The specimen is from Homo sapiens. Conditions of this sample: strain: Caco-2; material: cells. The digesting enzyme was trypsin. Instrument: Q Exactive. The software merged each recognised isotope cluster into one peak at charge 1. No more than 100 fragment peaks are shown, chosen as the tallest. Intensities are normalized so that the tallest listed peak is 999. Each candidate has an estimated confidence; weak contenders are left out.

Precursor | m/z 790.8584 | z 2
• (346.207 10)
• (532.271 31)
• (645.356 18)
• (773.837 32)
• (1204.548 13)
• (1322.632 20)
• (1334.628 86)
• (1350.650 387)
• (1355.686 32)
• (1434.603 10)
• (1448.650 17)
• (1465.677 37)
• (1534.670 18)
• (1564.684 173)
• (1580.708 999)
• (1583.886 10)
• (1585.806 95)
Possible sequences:
1. DDPSQSANVLGEAQK with a sodium ion in place of a proton (+21.982 Da); the site is not settled (prob. 40%)
2. anything else (prob. 60%)
Identified fragments:
1580.708	precursor+
1465.677	y14+
532.271	y5+
645.356	y6+
1448.650	y14-NH3+
1434.603	b14+
346.207	y3+